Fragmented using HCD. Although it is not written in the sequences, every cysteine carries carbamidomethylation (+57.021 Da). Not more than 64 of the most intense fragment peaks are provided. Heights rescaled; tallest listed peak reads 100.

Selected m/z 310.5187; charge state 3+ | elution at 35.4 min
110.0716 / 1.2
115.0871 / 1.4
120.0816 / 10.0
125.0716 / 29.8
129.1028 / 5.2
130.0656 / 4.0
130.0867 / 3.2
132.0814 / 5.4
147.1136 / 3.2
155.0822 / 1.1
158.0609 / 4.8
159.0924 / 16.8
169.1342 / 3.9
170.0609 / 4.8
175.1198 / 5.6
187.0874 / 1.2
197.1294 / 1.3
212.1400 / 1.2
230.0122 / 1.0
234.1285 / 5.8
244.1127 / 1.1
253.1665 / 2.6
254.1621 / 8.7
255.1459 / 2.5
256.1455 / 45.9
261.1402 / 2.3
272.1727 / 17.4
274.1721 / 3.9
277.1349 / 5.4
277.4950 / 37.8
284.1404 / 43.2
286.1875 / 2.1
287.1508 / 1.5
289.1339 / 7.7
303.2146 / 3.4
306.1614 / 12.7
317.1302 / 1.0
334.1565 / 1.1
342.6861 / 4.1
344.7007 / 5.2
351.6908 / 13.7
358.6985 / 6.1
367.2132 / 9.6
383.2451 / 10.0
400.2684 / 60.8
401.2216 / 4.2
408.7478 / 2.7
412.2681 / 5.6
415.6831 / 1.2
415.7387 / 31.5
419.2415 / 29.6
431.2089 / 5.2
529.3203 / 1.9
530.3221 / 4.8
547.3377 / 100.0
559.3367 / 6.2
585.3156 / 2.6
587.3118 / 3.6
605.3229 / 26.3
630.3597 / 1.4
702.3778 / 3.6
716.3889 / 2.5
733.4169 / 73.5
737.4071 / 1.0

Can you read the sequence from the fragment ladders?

The precursor has m/z 310.5187 and charge 3+, which gives a neutral mass of 928.534 Da.

Reading from the C-terminal end, the y series starts at water plus a proton (19.018):
y1 147.1136: +128.0958 = K
y2 303.2146: +156.1010 = R
y3 400.2684: +97.0538 = P
y4 547.3377: +147.0693 = F
y5 733.4169: +186.0792 = W
Remaining mass between the last y ion and MH+: 196.12 = possibly P + V

So far the sequence reads [196.12 Da]WFPRK, with masses in place of the unread parts.

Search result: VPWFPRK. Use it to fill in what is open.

VP accounts for the 196.12 gap (calc. 196.121).
Total: 928.528 Da calculated, 928.534 Da from the precursor.

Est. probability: 0.99
Fragment assignments:
ion	m/z
immonium F	120.0816
y1-18	129.1028
y1-17	130.0867
y1	147.1136
immonium W	159.0924
a2	169.1342
b2	197.1294
int PR	254.1621
int PW-28	256.1455
y4(2+)	274.1721
y6(3+)	277.4950
int PW	284.1404
y2-17	286.1875
y2	303.2146
int WF-28	306.1614
int WF	334.1565
y5-17(2+)	358.6985
y5(2+)	367.2132
y3-17	383.2451
y3	400.2684
y6(2+)	415.7387
int PWF	431.2089
y4	547.3377
int WFPR	587.3118
y5-17	716.3889
y5	733.4169